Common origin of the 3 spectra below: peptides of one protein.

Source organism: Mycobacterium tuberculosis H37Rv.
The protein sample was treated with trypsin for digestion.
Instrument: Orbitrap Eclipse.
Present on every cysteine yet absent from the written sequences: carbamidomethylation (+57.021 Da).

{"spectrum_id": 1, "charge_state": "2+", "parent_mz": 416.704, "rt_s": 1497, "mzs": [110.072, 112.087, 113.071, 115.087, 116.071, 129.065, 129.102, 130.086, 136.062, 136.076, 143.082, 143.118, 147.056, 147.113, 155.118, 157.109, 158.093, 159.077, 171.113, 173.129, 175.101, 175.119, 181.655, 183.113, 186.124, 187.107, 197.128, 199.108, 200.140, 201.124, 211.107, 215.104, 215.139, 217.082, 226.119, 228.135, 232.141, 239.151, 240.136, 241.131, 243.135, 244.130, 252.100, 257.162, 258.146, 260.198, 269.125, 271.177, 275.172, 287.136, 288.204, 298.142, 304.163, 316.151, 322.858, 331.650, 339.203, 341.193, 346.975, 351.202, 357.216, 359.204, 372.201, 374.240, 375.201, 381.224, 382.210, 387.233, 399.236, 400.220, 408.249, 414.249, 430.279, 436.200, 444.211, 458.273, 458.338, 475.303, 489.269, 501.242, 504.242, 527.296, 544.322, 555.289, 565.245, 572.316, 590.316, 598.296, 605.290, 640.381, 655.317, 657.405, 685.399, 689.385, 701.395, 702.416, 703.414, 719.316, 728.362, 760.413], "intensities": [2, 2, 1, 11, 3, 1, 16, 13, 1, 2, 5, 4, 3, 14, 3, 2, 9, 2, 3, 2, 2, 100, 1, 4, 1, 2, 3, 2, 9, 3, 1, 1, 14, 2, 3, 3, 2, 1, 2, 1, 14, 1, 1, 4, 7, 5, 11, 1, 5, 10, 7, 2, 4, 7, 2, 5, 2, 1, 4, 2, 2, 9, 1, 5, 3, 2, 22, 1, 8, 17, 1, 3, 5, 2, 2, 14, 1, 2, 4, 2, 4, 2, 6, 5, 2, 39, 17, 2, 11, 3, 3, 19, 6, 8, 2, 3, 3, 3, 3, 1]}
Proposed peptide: LGPEM[Oxidation]NR
P(correct): 0.98
Peak assignments:
112.087	Imm-R-NH3
143.118	a2+
157.109	y1-H2O+
158.093	y1-NH3+
171.113	b2+
175.119	y1+
331.650	y5++
372.201	y3-CH4SO+
436.200	y3+
501.242	y4-CH4SO+
565.245	y4+
598.296	y5-CH4SO+
655.317	y6-CH4SO+
719.316	y6+
Likely also present: AAVTDVQK/2 at m/z 416.23, with b2+ 143.082, y1+ 147.113, y2+ 275.172, y3+ 374.240, y4+ 489.269, y5+ 590.316, y6+ 689.385

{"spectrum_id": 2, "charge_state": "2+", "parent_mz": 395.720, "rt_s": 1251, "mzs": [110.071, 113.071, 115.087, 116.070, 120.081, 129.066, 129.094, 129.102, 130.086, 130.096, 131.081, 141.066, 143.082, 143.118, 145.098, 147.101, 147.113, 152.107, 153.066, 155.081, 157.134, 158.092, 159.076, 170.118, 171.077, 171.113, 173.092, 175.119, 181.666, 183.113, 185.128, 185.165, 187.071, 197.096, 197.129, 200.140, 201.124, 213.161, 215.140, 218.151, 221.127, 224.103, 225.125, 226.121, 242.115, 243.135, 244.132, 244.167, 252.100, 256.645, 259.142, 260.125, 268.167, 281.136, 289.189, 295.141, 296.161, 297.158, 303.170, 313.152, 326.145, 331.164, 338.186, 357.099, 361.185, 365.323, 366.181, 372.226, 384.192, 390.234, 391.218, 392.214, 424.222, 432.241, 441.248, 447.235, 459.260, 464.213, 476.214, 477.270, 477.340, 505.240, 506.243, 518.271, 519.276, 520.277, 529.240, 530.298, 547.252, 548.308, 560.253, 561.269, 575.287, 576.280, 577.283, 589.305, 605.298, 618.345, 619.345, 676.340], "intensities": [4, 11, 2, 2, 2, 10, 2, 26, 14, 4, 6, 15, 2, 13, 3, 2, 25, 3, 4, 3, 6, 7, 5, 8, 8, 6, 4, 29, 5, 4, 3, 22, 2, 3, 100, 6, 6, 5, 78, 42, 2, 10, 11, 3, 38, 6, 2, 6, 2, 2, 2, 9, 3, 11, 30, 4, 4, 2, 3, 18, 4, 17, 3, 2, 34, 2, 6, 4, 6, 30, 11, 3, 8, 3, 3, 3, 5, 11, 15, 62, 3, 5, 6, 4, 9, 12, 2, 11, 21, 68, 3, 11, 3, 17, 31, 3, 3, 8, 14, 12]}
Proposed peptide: ELASTAAK
P(correct): 0.99
Peak assignments:
129.102	y1-H2O+
130.086	y1-NH3+
147.113	y1+
200.140	y2-H2O+
201.124	y2-NH3+
215.140	a2+
218.151	y2+
225.125	b2-H2O+
226.121	TAA-H2O internal
242.115	AST-H2O internal
243.135	b2+
244.132	TAA internal
260.125	AST internal
289.189	y3+
296.161	b3-H2O+
331.164	ASTA internal
372.226	y4-H2O+
390.234	y4+
459.260	y5-H2O+
477.270	y5+
530.298	y6-H2O+
548.308	y6+

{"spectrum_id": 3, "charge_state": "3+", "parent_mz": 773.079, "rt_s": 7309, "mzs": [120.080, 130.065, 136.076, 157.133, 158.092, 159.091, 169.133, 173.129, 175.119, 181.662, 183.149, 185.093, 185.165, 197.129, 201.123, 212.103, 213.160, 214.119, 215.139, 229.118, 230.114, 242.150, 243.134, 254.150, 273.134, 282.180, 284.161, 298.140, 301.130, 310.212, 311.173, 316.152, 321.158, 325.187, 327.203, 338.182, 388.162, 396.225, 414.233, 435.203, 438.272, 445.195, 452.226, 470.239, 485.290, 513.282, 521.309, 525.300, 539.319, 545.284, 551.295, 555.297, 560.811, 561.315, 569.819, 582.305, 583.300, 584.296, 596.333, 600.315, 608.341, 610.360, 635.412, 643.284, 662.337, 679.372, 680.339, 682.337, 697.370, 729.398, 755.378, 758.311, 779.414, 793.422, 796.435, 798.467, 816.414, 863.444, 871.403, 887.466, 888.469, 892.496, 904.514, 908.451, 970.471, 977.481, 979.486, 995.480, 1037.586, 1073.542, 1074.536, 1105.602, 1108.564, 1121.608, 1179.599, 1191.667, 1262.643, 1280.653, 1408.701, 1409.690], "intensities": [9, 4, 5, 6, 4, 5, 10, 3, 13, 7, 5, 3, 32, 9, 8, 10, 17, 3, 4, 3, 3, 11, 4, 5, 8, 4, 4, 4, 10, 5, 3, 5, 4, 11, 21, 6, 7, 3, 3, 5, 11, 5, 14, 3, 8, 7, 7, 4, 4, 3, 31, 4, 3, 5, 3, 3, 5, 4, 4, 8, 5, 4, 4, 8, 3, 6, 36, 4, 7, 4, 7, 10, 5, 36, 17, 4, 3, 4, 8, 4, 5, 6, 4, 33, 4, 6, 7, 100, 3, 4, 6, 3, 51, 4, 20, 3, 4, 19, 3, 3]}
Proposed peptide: LVNWSPVLQTAISDLEVNYR
P(correct): 0.99
Peak assignments:
136.076	Imm-Y
158.092	y1-NH3+
159.091	Imm-W
169.133	PV-CO internal
173.129	IS-CO internal
175.119	y1+
185.093	SP internal
185.165	a2+
197.129	PV internal
201.123	IS internal
212.103	QT-H2O internal
213.160	b2+
214.119	VN internal
215.139	LE-CO internal
229.118	DL internal
230.114	QT internal
242.150	LQ internal
243.134	LE internal
273.134	NW-CO internal
284.161	SPV internal
298.140	ISD-H2O internal
301.130	NW internal
310.212	PVL internal
316.152	ISD internal
321.158	y2-NH3+
327.203	b3+
338.182	y2+
388.162	NWS internal
414.233	LQTA internal
435.203	y3-NH3+
438.272	PVLQ internal
445.195	SDLE internal
452.226	y3+
470.239	WSPV internal
485.290	a4+
513.282	b4+
539.319	PVLQT internal
551.295	y4+
582.305	b5-H2O+
600.315	b5+
610.360	PVLQTA internal
680.339	y5+
697.370	b6+
779.414	b7-NH3+
793.422	y6+
796.435	b7+
892.496	b8-NH3+
908.451	y7+
977.481	y8-H2O+
995.480	y8+
1037.586	b9+
1108.564	y9+
1121.608	b10-NH3+
1179.599	y10+
1191.667	b11-H2O+
1262.643	y11-H2O+
1280.653	y11+
1408.701	y12+

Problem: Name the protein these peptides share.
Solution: Valine--tRNA ligase (valS, P9WFS9).

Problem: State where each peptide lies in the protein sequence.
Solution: LVNWSPVLQTAISDLEVNYR (182-201), LGPEMNR (802-808), ELASTAAK (839-846).

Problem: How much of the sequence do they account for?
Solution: Residue count: 35 covered of 886 total (4%).